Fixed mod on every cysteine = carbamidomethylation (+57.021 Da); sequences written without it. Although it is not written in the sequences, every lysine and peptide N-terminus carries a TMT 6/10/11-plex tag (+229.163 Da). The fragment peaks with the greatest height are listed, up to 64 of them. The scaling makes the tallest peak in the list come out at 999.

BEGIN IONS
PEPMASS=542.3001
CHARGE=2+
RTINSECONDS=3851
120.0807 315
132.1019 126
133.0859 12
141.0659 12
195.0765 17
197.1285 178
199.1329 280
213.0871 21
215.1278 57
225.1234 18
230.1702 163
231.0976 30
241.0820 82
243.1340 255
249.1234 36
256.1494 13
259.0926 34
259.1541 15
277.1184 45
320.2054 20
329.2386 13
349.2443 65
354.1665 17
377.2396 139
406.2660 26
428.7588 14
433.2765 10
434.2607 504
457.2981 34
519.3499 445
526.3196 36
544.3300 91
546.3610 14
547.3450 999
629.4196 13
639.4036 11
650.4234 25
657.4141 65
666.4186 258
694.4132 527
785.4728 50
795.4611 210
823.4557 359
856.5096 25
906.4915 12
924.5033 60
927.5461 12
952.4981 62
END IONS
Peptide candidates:
- VAFFEEL (confidence 85%)
- another sequence or form (confidence 15%)
PTMs: only the fixed ones; Theoretical neutral mass: 1082.5851 Da; Intensity explained: 69%; Cleavages seen: 5 of 6; Protein match: Merlin (Nf2, A0A8I6A8G0); Species: Rattus norvegicus; Order taken from the database: A2-F3
Peak identities: F immonium = 120.0807 | y1 = 132.1019 | cleaved tag = 230.1702 | EE-CO internal = 231.0976 | EE-H2O internal = 241.0820 | y2-H2O = 243.1340 | FE-CO internal = 249.1234 | EE internal = 259.0926 | FE internal = 277.1184 | b1 = 329.2386 | a3 = 519.3499 | b3 = 547.3450 | a4 = 666.4186 | b4 = 694.4132 | a5 = 795.4611 | b5 = 823.4557 | a6 = 924.5033 | b6 = 952.4981

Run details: This sample is of Rattus norvegicus origin. Sample details: material: whole brain. Proteins were subjected to digestion with trypsin. These are HCD spectra acquired on Orbitrap Fusion.